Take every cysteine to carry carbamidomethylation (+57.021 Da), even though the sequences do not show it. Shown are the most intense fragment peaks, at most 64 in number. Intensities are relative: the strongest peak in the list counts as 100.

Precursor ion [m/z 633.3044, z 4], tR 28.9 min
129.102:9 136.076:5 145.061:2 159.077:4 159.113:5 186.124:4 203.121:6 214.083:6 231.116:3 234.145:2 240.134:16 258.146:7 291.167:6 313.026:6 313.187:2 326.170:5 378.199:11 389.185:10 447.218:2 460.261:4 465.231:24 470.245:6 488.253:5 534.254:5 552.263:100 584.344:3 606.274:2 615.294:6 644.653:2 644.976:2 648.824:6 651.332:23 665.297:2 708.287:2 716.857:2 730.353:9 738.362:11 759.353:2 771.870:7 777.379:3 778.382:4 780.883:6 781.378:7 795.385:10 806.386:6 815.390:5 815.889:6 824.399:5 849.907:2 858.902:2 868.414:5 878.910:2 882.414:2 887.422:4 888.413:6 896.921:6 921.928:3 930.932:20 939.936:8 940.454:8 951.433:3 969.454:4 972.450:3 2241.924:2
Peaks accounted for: y2 at 234.145; y3 at 291.167; y4 at 378.199; y5 at 465.231; y6 at 552.263; y7 at 651.332; y7 2+ at 326.170; y8 at 738.362; y9 at 795.385; y10 at 882.414; y11 at 969.454; b2 at 159.077; b3 at 258.146; b4 at 389.185; b5 at 488.253; b13 2+ at 648.824; b14 2+ at 730.353; b15 2+ at 780.883; b16 2+ at 824.399; b19 2+ at 939.936; y1-H2O at 129.102; y5-H2O at 447.218; y6-H2O at 534.254; y9-H2O at 777.379; y11-H2O at 951.433; b3-H2O at 240.134; b5-H2O at 470.245; b15-H2O 2+ at 771.870; b16-H2O 2+ at 815.390; b16-NH3 2+ at 815.889; b17-H2O 2+ at 858.902; b18-H2O 2+ at 887.422; b19-H2O 2+ at 930.932; a5 at 460.261; internal SG at 145.061; internal GK at 186.124; internal VM-CO at 203.121; internal VM at 231.116; internal KPS at 313.187; Y immonium at 136.076; y9-H2O iso1 at 778.382; b15 2+ iso1 at 781.378
Likeliest peptide: GTVMVGKPSSHSQYTSSGSVSSSGSK with an M+1 precursor
Match probability: 90%
Modifications: none
Molecular formula: C103H169N31O41S
Monoisotopic mass: 2528.1813 Da
Share of listed intensity explained: 83%
Species: Homo sapiens
Measured neutral mass: 2529.188 Da (M+1 peak)
Residues the ladder does not order: G1-T2, G6-Q13, S25-K26

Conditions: Sample source (organism): Homo sapiens. Cleaved with trypsin. The experiment used HCD for fragmentation.